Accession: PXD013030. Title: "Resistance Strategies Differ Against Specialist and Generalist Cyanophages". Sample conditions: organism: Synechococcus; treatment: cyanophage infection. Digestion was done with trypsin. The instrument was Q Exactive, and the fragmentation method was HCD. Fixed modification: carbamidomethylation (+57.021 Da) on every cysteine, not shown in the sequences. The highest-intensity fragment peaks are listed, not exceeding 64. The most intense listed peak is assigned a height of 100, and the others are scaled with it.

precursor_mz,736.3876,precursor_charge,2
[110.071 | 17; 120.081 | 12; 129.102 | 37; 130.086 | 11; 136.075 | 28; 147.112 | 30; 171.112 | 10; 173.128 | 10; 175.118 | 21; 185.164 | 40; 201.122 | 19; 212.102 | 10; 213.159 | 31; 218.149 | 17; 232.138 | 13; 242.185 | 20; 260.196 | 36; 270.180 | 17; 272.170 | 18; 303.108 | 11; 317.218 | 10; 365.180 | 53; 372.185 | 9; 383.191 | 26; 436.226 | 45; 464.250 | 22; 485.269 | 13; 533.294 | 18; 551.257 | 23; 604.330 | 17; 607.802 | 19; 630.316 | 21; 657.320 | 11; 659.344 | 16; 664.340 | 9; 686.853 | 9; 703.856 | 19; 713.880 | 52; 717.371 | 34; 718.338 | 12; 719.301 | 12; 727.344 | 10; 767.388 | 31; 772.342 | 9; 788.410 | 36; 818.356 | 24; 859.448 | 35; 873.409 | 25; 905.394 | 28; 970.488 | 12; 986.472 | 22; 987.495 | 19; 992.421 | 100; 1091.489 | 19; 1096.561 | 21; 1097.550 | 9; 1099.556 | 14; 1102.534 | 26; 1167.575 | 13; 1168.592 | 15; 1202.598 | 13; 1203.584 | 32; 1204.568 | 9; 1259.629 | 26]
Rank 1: VLYSK(+114.03)YAGTDIK
Estimated confidence: leaning
Other candidates: -
Peak annotations: y1 at 147.112, y2 at 260.196, y5 at 533.294, y6 at 604.330, y7 at 767.388, y9 at 1096.561, y10 at 1259.629, y10++ at 630.316, y11++ at 686.853, b2 at 213.159, b9 at 1097.550, y1-H2O at 129.102, y1-NH3 at 130.086, y2-H2O at 242.185, a2 at 185.164, imm Y at 136.075